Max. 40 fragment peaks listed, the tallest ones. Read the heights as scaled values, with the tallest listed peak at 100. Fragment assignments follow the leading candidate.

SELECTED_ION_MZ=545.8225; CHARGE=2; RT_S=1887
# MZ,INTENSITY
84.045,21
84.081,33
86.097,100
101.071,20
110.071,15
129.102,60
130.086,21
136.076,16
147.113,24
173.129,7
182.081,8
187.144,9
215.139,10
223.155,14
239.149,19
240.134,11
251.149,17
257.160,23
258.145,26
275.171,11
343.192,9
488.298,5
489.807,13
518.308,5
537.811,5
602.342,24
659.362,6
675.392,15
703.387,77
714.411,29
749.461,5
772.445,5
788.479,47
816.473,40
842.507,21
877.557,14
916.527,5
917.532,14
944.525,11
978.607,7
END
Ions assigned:
147.113 y1 +K
275.171 y2 +Q
488.298 b4
602.342 b5 +N
703.387 b6 +T
816.473 b7 +I
944.525 b8 +Q
129.102 y1-H2O
130.086 y1-NH3
257.160 y2-H2O
258.145 y2-NH3
916.527 y8-H2O
343.192 b6-H2O^2+
675.392 a6
788.479 a7
187.144 int(TI-CO)
215.139 int(TI)
84.045 Imm-Q-NH3
84.081 Imm-K-NH3
86.097 Imm-L/I
101.071 Imm-Q
Best hit: RIFANTIQK (firm, 99%)
Modifications: none | Explained intensity: 72% | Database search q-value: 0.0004 | Protein match: Ectonucleoside triphosphate diphosphohydrolase 4 (ENTPD4, Q9Y227) | Location: 340-348 | Protein's organism: Homo sapiens | Order taken from the database: R1-A4

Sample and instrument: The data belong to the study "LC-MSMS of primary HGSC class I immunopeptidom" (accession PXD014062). Species of origin: Homo sapiens. The sample: material: ovarian tumor tissue; clinical group: high-grade serous ovarian carcinoma; extract: MHC class I immunoprecipitated peptides (W6/32). Digestion enzyme: none used. MS used: Q Exactive HF.